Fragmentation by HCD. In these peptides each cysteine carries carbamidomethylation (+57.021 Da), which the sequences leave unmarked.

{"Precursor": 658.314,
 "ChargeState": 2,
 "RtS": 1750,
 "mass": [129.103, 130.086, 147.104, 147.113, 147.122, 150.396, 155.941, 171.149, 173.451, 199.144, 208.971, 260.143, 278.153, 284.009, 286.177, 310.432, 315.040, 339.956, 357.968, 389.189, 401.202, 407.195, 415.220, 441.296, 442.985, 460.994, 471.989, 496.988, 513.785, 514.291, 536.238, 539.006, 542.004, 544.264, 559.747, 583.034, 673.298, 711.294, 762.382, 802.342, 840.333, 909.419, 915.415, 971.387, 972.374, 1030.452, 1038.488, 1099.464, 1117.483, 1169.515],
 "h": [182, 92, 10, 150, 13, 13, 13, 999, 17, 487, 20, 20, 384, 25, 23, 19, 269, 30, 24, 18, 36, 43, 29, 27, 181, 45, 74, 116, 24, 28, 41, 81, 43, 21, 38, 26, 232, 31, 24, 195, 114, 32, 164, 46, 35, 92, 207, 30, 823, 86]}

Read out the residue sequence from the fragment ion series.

Precursor m/z 658.314 at 2+ works out to 1314.613 Da neutral mass.

We read the y series from the C-terminus, starting from water plus a proton (19.018):
y1 147.113: +128.095 = K
y2 278.153: +131.040 = M
y3 407.195: +129.042 = E
y4 536.238: +129.043 = E
y5 673.298: +137.060 = H
y6 802.342: +129.044 = E
y7 915.415: +113.073 = L/I
y8 1030.452: +115.037 = D
y9 1117.483: +87.031 = S
Intact peptide (MH+) less the final y ion: 198.14 = maybe V + V

The b series is read from the N-terminus and starts from a proton (1.007):
b2 199.144: +198.137 = maybe V + V
b3 286.177: +87.033 = S
b4 401.202: +115.025 = D
b5 514.291: +113.089 = L/I
b ion 909.419: +395.128 = an unresolved gap
b ion 1169.515: +260.096 = possibly E + M (order not shown)
Last b -> MH+ - H2O (whole peptide): 128.10 = K

Sequence with mass gaps: (198.137 Da)SDLEHEEMK. I and L are not distinguished.

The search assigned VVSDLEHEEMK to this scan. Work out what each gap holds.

VV weighs 198.137, for the gap of 198.137.
Peptide mass: 1314.613 Da (calculated).

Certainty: confident
Labelled peaks:
  147.113 y1
  278.153 y2
  407.195 y3
  536.238 y4
  673.298 y5
  802.342 y6
  915.415 y7
  1030.452 y8
  1117.483 y9
  199.144 b2
  286.177 b3
  401.202 b4
  514.291 b5
  909.419 b8
  1038.488 b9
  1169.515 b10
  129.103 y1-H2O
  130.086 y1-NH3
  260.143 y2-H2O
  389.189 y3-H2O
  1099.464 y9-H2O
  762.382 b7-H2O
  171.149 a2
  415.220 int. VSDL